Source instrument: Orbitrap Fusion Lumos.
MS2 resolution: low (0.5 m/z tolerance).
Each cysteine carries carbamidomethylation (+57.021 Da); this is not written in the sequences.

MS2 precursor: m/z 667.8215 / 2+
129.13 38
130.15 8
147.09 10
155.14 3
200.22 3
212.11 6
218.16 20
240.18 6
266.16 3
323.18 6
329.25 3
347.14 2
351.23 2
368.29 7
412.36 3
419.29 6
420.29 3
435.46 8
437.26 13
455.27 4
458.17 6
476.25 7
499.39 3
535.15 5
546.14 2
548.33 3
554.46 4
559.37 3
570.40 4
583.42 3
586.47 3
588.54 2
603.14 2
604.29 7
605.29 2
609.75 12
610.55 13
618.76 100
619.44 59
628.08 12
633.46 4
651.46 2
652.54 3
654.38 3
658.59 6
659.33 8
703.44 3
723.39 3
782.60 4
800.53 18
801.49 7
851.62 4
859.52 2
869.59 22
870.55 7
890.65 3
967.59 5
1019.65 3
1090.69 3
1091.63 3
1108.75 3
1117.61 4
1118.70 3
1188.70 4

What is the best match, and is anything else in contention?
QS(ph)AVKMKMFGK - 95%

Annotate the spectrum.
- y1 +K, 147.09
- y3 +FG, 351.23
- y5 +KM, 610.55
- y7 +KM, 869.59
- y1-H2O, 129.13
- y10-H3PO4, 1108.75
- b4-H3PO4, 368.29
- b8-NH3, 967.59
- b10-H3PO4, 1090.69
- parent-H3PO4 2+, 618.76
- y7 13C, 870.55